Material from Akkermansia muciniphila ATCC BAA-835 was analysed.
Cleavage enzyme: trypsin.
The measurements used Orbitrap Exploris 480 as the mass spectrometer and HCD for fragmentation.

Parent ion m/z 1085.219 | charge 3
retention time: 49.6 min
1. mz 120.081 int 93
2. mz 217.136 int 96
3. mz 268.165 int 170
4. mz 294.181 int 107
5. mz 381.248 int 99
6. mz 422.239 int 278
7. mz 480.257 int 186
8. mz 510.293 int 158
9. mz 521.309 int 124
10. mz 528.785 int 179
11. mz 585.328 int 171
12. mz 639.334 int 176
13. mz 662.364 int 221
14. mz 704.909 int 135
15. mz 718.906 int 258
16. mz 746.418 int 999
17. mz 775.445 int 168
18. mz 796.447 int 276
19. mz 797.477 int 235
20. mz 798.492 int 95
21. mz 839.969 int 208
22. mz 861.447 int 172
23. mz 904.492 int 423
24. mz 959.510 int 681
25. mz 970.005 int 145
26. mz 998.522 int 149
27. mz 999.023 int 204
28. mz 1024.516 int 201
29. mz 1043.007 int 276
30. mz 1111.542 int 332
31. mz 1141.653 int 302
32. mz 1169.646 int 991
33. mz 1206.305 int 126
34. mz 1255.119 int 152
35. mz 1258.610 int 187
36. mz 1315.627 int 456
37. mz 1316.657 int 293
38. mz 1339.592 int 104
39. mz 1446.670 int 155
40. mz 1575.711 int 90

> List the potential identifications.
FIREHLYPIPGLLEEMGFSYDPQVGAFK (confident)

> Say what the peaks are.
imm. F 120.081, int(IPG) 268.165, y2 294.181, int(IPGL) 381.248, y4 422.239, b7(2+) 480.257, int(PGLLE) 510.293, y5 521.309, b8(2+) 528.785, b9(2+) 585.328, int(PGLLEE) 639.334, b11(2+) 662.364, b12(2+) 718.906, y7 746.418, b13(2+) 775.445, b6 796.447, b14(2+) 839.969, y8 861.447, b15(2+) 904.492, b7 959.510, b16(2+) 970.005, b17(2+) 998.522, b17(2+) M+1 999.023, y9 1024.516, y19(2+) 1043.007, y10 1111.542, a9 1141.653, b9 1169.646, y11 1258.610, y12 1315.627, y13 1446.670, y14 1575.711

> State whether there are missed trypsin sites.
1, namely after R3.

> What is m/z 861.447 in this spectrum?
The peak at m/z 861.447 is the ion y8, which here means the last 8 residues (DPQVGAFK), charge 1+.

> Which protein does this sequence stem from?
Non-specific serine/threonine protein kinase (Amuc_1769, B2UMN1), residues 506 to 533.

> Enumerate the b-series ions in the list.
b6, b7, b8, b9, b11, b12, b13, b14, b15, b16 and b17.